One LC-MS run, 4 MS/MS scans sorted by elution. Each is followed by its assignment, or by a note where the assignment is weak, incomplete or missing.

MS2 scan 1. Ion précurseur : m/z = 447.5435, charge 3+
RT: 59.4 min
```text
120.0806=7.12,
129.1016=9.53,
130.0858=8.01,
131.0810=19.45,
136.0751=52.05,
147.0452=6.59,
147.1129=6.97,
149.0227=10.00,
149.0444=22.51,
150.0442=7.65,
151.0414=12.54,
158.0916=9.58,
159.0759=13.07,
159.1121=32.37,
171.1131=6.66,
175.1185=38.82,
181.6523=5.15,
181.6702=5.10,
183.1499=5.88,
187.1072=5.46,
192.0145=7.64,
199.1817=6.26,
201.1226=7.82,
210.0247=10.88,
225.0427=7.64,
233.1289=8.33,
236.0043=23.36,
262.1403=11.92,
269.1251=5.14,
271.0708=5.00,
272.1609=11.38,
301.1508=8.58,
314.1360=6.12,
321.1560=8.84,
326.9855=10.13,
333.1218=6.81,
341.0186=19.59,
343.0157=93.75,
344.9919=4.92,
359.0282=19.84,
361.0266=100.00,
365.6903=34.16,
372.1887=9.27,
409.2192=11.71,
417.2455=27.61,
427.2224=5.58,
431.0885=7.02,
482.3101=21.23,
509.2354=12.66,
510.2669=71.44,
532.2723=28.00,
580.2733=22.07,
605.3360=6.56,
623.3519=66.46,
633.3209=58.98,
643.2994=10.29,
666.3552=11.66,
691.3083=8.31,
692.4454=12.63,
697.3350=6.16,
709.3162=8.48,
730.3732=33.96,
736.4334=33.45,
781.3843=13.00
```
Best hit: SVNAM(ox)LEAGW(kyn)DK
Certainty: weak, 40%
Other candidates: another sequence or form (weak, 60%)
Fragment annotation: [(147.1129, "y1"), (262.1403, "y2"), (509.2354, "y4"), (580.2733, "y5"), (709.3162, "y6"), (187.1072, "b2"), (301.1508, "b3"), (372.1887, "b4"), (129.1016, "y1-H2O"), (130.0858, "y1-NH3"), (691.3083, "y6-H2O"), (159.1121, "a2")]

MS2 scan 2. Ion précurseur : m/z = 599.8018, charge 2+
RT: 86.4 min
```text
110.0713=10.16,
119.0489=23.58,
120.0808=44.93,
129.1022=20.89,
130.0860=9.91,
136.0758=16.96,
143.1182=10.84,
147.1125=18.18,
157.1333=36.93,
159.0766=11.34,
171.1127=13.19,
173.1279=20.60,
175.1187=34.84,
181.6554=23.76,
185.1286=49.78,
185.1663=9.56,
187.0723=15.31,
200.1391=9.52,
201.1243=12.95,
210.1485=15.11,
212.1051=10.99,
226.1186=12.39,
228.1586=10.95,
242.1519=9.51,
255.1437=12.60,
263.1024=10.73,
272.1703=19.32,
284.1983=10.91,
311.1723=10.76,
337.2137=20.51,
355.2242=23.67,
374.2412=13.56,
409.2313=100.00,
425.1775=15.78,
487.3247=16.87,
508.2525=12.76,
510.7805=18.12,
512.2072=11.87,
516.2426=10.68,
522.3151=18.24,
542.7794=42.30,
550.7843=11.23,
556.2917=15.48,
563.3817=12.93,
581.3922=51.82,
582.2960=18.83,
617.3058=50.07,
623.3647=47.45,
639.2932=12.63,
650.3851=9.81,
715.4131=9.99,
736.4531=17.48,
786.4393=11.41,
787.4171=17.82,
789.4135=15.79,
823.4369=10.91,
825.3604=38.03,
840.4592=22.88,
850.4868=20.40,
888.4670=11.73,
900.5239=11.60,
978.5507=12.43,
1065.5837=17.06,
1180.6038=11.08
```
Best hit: NPM(ox)W(kyn)YLNLK
Certainty: strong, 90%
Precursor mass error: +3.2 ppm | Bond coverage: 7 of 8 | Residues whose order the peaks leave open: N7-L8
Fragment annotation: [(147.1125, "y1"), (374.2412, "y3"), (487.3247, "y4"), (650.3851, "y5"), (840.4592, "y6"), (542.7794, "y8^2+"), (212.1051, "b2"), (825.3604, "b6"), (129.1022, "y1-H2O"), (130.0860, "y1-NH3"), (823.4369, "y6-NH3"), (510.7805, "y8-CH4SO^2+"), (136.0758, "Imm-Y")]

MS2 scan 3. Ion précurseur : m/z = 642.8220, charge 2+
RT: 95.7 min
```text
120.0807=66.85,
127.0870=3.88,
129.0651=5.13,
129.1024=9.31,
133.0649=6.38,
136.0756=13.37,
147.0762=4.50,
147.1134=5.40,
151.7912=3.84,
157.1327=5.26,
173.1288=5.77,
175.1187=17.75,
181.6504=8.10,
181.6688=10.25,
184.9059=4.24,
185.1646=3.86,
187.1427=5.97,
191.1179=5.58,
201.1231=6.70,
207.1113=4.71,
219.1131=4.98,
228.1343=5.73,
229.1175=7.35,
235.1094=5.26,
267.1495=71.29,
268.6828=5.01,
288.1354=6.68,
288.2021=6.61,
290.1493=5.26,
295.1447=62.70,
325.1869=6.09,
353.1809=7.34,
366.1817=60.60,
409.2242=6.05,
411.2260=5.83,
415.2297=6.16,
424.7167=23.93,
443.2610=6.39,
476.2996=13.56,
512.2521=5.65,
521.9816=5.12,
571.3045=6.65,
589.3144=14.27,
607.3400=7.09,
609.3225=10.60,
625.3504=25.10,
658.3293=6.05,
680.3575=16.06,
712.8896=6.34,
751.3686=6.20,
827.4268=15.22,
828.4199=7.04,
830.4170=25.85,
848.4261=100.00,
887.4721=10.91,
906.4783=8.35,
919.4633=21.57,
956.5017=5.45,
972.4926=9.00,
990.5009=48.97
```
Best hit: FFAAPGSW(diox)TLR
Certainty: strong, 85%
Other candidates: another sequence or form (very weak, 15%)
Precursor mass error: -0.3 ppm | Bond coverage: 6 of 10 | Residues whose order the peaks leave open: G6-T9
Fragment annotation: [(175.1187, "y1"), (288.2021, "y2"), (751.3686, "y6"), (848.4261, "y7"), (424.7167, "y7^2+"), (919.4633, "y8"), (990.5009, "y9"), (295.1447, "b2"), (366.1817, "b3"), (589.3144, "y4-H2O"), (830.4170, "y7-H2O"), (972.4926, "y9-H2O"), (267.1495, "a2"), (191.1179, "int FA-CO"), (219.1131, "int FA"), (290.1493, "int FAA"), (120.0807, "Imm-F")]

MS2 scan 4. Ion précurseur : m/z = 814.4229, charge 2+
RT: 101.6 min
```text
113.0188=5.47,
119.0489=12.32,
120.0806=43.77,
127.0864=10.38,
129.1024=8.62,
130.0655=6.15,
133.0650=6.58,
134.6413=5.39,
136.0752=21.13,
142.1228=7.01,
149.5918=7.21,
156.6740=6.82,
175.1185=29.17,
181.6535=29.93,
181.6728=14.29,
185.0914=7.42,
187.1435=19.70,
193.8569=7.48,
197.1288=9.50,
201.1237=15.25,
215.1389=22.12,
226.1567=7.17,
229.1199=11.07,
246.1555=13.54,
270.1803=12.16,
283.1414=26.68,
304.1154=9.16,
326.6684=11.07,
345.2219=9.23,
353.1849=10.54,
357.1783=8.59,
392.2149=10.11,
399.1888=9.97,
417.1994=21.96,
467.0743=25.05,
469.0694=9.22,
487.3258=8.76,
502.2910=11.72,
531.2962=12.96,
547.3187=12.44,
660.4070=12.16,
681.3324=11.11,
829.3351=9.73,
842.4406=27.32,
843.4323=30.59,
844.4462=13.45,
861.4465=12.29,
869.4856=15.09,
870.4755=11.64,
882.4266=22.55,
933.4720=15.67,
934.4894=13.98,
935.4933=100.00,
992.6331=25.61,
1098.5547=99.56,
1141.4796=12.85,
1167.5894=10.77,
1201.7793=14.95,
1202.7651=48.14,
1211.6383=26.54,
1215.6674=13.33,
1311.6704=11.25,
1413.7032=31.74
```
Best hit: LTSDLYGW(diox)LTTVAR
Certainty: strong, 90%
Precursor mass error: +3.6 ppm | Bond coverage: 9 of 13 | Residues whose order the peaks leave open: L1-T2, S3-D4, G7-W8
Fragment annotation: [(175.1185, "y1"), (246.1555, "y2"), (345.2219, "y3"), (547.3187, "y5"), (660.4070, "y6"), (935.4933, "y8"), (1098.5547, "y9"), (1211.6383, "y10"), (1413.7032, "y12"), (215.1389, "b2"), (417.1994, "b4"), (861.4465, "y7-NH3"), (197.1288, "b2-H2O"), (399.1888, "b4-H2O"), (187.1435, "a2"), (201.1237, "int TV"), (229.1199, "int DL"), (304.1154, "int TSD"), (136.0752, "Imm-Y")]

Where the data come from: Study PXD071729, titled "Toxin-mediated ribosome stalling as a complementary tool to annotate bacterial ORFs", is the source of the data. The sample was prepared from Mycobacterium tuberculosis H37Rv. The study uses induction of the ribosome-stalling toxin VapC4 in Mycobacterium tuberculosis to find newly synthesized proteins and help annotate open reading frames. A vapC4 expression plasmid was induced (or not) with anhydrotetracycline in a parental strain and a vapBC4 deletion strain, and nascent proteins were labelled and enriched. Proteins were subjected to digestion with trypsin. The measurements were made on Orbitrap Eclipse.